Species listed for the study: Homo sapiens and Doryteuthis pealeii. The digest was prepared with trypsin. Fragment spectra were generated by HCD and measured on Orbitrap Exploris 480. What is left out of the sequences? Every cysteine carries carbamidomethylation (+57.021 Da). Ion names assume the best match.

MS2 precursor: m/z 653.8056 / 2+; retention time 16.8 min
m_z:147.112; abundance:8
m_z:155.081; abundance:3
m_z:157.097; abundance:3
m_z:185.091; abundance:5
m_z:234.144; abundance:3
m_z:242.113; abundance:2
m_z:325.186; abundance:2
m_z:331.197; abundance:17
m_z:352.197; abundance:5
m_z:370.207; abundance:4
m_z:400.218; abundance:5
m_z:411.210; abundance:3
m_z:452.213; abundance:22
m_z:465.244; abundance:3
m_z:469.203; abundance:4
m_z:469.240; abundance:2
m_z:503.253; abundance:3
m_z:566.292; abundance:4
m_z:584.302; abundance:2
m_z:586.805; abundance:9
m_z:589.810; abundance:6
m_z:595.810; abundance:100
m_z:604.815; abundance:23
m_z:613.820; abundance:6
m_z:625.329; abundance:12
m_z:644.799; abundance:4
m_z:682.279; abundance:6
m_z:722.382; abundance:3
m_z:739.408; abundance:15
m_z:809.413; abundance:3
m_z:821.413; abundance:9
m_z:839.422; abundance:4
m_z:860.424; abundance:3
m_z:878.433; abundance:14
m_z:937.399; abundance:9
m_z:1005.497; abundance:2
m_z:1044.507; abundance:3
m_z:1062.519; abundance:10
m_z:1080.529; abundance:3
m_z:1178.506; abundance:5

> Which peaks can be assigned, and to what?
147.11 y(1), 234.14 y(2), 331.20 y(3), 682.28 y(6), 937.40 y(9), 469.20 y(9)(2+), 1178.51 y(12), 370.21 b(4), 625.33 b(7), 722.38 b(8), 809.41 b(9), 400.22 y(4)-98, 584.30 y(6)-98, 839.42 y(9)-98, 1080.53 y(12)-98, 352.20 b(4)-18, 878.43 b(10)-98, 1062.52 b(12)-98, 604.82 parent-98(2+), 644.80 parent-18(2+), 155.08 GP internal, 157.10 PS-28 internal, 185.09 PS internal, 242.11 GPS internal

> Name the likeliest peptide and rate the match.
1. KGPSPSAPSS[Phospho]PSK - confident

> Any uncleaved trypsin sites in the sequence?
n = 1; after K1.